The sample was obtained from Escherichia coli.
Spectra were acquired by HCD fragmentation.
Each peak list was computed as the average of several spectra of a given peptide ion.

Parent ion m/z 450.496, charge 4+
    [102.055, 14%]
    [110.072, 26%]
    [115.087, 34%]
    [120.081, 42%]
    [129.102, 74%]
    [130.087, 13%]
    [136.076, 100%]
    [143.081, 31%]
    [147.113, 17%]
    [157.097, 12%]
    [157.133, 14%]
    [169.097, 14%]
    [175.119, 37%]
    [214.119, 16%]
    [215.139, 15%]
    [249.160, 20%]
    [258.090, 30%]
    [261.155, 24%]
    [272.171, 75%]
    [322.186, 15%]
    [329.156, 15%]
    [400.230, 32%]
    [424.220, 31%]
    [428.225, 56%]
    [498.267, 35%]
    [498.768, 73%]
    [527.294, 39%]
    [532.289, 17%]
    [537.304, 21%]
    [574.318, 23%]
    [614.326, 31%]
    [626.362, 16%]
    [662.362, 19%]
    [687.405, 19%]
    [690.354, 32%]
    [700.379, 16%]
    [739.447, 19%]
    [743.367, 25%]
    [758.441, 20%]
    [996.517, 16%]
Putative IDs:
* RDGVVYLPC[Carbamidomethyl]IKPEPR [0.99]
Modifications: carbamidomethylation on C9; Molecular formula: C80H131N23O22S; Calculated mass: 1797.9560 Da; Matched intensity: 57%; Bond coverage: 10 of 14; From protein: DNA-binding transcriptional dual regulator OxyR (oxyR, P0ACQ4); Protein positions: 251-265; Organism: Escherichia coli; Residues whose order the peaks leave open: R1-G3, P8-C9, P12-E13
Peak labels: 136.08 [Y immonium]; 272.17 [y2]; 129.10 [internal GV-CO]; 498.77 [y8 2+]; 428.23 [b4]; 527.29 [b5]; 175.12 [y1]; 498.27 [y4]; 690.35 [b6]; 400.23 [a4]; 258.09 [internal PC[Carbamidomethyl]]; 662.36 [a6]; 739.45 [y6]; 626.36 [y5]; 329.16 [b3]; 102.06 [E immonium]; 157.10 [internal GV]